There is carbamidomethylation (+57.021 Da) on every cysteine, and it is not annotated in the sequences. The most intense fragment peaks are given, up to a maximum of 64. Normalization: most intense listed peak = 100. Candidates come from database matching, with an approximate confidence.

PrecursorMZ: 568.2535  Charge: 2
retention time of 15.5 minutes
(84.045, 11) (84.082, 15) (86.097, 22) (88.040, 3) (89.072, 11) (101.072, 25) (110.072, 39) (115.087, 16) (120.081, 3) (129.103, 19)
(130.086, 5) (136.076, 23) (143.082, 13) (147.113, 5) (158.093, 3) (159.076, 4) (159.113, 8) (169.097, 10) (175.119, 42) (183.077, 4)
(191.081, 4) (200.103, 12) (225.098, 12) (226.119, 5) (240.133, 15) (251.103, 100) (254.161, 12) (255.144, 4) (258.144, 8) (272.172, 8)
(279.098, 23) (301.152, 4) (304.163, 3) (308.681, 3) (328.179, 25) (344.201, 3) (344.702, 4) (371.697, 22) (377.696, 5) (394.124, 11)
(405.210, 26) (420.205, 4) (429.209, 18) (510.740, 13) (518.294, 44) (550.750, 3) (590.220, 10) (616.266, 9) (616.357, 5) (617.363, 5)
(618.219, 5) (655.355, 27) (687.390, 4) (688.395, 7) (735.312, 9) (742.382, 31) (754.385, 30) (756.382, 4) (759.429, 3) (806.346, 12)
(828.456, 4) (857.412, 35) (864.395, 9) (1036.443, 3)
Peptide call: DYDSHLTER (very strong, 99%)
Mods: none; Formula: C47H70N14O19; Theoretical neutral mass: 1134.4942 Da; Error: -1.5 ppm; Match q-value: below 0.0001; Species: Myxococcus xanthus; Neutral mass: 1134.492 Da
Assigned peaks:
175.119	y1
304.163	y2
405.210	y3
518.294	y4
655.355	y5
328.179	y5++
742.382	y6
371.697	y6++
857.412	y7
429.209	y7++
510.740	y8++
279.098	b2
394.124	b3
618.219	b5
158.093	y1-NH3
420.205	y7-H2O++
88.040	a1
251.103	a2
590.220	a5
225.098	internal-SH
84.045	Imm-E-H2O
86.097	Imm-L/I
110.072	Imm-H
136.076	Imm-Y

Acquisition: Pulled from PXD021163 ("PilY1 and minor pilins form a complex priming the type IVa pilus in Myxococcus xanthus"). The sample was obtained from Myxococcus xanthus DK 1622. The study asks how PilY1 and four minor pilins contribute to type IVa pilus extension in Myxococcus xanthus. Label-free proteomics was used on whole-cell extracts of cells grown on CTT agar and on pull-downs of tagged PilY1.3 or PilW3 against tagged GFP controls, to find interaction partners within the pilus machine. The sample: strain: DK1622 derivative. Digestion of the proteins employed trypsin. MS instrument: Q Exactive.